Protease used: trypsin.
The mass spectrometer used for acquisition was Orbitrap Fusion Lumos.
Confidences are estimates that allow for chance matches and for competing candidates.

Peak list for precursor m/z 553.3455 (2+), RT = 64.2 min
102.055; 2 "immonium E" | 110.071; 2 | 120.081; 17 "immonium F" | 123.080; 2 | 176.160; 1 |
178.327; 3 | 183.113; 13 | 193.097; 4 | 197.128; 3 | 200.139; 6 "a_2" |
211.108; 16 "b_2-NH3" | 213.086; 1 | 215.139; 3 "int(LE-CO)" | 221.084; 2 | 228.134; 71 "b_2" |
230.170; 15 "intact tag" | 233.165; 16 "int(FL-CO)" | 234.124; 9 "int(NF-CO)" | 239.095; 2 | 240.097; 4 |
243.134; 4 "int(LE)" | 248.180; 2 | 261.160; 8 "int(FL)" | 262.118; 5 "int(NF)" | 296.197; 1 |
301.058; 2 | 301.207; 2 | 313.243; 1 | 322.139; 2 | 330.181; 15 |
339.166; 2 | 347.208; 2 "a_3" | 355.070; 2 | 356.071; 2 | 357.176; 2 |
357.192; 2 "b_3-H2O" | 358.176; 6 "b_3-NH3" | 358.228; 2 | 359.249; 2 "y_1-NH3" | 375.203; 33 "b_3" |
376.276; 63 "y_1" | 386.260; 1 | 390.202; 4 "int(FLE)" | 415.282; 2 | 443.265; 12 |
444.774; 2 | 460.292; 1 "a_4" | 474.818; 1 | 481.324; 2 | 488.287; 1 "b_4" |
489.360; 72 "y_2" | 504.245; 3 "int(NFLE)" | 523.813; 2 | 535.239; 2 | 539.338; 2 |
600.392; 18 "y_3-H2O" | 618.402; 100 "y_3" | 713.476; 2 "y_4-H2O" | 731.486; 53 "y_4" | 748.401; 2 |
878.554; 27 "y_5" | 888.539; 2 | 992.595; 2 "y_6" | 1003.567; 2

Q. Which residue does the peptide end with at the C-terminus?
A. It is lysine (K).

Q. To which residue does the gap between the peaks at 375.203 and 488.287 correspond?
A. Gap 113.084: leucine or isoleucine (L/I), residue mass 113.084.

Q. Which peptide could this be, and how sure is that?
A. LNFLEIK[TMT6plex]
Certainty: 0.99
Close rivals: none in contention

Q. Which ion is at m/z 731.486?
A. The ion y_4 accounts for m/z 731.486: the last 4 residues (LEIK), charge 1+.

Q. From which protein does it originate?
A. Myosin-binding protein C, fast-type (Mybpc2, Q5XKE0), residues 518 to 524.